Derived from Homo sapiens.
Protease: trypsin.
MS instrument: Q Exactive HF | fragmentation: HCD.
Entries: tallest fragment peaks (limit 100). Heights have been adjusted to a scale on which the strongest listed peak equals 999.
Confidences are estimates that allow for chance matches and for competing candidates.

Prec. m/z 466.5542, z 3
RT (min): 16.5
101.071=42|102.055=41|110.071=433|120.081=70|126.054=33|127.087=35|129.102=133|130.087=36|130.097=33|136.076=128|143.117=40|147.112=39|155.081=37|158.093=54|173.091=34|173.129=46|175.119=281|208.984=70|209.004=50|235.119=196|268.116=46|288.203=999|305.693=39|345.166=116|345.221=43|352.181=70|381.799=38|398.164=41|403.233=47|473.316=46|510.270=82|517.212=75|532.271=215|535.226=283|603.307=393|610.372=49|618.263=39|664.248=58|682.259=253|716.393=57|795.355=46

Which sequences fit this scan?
{"HPQGDM[Oxidation]IAEDIR": "99%"}

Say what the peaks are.
288.203 = y2; 110.071 = imm H; 603.307 = y5; 535.226 = b5; 175.119 = y1; 682.259 = b6; 532.271 = y4; 235.119 = b2; 345.166 = b3-H2O; 517.212 = b5-H2O; 664.248 = b6-H2O; 716.393 = y6; 158.093 = y1-NH3; 403.233 = y3; 268.116 = b5²⁺; 101.071 = imm Q; 102.055 = imm E; 398.164 = int(PQGD); 618.263 = b6-CH4SO